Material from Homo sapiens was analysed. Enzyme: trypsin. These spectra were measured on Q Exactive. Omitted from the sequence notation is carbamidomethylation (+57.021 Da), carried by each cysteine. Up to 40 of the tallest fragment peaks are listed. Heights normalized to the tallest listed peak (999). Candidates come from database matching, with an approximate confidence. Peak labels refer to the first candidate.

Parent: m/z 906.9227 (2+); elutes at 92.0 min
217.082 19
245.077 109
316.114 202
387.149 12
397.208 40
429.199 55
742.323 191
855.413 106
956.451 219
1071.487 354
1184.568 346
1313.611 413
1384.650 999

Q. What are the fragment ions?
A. 397.208 y3 +SYK, 742.323 y6 +SEE, 855.413 y7 +L, 956.451 y8 +T, 1071.487 y9 +D, 1184.568 y10 +L, 1313.611 y11 +E, 1384.650 y12 +A, 245.077 b2 +DE, 316.114 b3 +A, 429.199 b4 +I, 217.082 a2

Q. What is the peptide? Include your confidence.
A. DEAIAELDTLSEESYK [high, 99%]

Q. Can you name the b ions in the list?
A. b2, b3 and b4.

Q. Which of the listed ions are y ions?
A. y3, y6, y7, y8, y9, y10, y11 and y12.